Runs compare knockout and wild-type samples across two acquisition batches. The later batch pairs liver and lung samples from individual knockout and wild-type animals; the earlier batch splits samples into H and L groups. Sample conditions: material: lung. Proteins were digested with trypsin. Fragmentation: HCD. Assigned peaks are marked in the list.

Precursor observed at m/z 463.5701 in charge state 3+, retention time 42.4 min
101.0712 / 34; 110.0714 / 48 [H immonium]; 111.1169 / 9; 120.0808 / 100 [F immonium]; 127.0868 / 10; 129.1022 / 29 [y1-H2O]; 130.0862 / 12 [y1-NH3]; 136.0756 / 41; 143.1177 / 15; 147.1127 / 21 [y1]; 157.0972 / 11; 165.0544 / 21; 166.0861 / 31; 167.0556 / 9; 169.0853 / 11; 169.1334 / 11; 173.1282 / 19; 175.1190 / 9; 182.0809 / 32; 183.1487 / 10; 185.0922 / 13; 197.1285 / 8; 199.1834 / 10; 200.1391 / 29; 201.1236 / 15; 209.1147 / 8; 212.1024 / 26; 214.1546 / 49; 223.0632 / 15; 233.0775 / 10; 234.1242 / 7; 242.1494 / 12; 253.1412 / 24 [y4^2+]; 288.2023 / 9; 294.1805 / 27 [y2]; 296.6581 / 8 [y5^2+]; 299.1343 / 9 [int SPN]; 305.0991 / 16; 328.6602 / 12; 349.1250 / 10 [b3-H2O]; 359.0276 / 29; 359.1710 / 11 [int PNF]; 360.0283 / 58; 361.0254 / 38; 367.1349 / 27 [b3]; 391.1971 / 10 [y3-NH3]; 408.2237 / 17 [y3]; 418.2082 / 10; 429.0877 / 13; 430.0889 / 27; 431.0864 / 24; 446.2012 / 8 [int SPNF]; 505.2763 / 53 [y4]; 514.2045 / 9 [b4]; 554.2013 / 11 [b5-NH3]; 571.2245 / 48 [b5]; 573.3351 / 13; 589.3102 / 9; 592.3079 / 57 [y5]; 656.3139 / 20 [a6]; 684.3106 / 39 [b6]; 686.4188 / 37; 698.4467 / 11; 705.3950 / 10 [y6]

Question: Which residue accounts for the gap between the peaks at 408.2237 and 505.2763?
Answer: The distance between the peaks is 97.0526, which fits the residue mass of proline (P), 97.0528.

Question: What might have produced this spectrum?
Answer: DNHFGLISPNFK [99%]

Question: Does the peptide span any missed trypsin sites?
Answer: None present.

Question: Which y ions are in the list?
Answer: y1, y2, y3, y4, y5 and y6.

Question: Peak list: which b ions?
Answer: b3, b4, b5 and b6.